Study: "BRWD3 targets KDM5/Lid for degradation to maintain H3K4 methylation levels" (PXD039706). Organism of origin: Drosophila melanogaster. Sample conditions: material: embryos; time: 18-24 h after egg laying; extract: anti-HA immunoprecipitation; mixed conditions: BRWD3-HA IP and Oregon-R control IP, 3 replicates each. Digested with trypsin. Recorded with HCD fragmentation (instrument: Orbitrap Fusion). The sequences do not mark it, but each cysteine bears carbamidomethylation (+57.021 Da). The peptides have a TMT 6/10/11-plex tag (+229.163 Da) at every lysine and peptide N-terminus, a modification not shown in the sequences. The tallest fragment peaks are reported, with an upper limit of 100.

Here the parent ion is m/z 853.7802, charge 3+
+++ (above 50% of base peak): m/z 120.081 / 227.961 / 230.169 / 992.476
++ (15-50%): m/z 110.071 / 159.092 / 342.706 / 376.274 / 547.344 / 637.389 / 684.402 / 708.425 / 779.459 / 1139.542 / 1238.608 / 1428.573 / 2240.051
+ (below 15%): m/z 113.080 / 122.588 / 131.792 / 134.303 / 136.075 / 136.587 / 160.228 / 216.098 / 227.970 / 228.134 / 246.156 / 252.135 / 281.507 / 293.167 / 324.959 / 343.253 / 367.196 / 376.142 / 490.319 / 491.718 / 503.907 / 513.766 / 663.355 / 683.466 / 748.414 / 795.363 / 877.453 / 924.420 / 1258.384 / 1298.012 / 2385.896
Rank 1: IEEFEDFVQSVDIAAFNK
Posterior probability: 0.99
PTMs: only the fixed ones | Chemical formula: C112[13C]8H181N23[15N]2O36 | Monoisotopic mass: 2558.3310 Da | Cleavages seen: 11 of 17 | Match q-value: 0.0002 | Order taken from the database: E2-F4, Q9-I13
Identified fragments: [(120.081, "immonium F"), (216.098, "internal-QS"), (228.134, "internal-VQ"), (230.169, "whole tag"), (343.253, "b1"), (376.274, "y1"), (490.319, "y2"), (637.389, "y3"), (708.425, "y4"), (748.414, "b4"), (779.459, "y5"), (877.453, "b5"), (992.476, "b6"), (1139.542, "b7"), (1238.608, "b8")]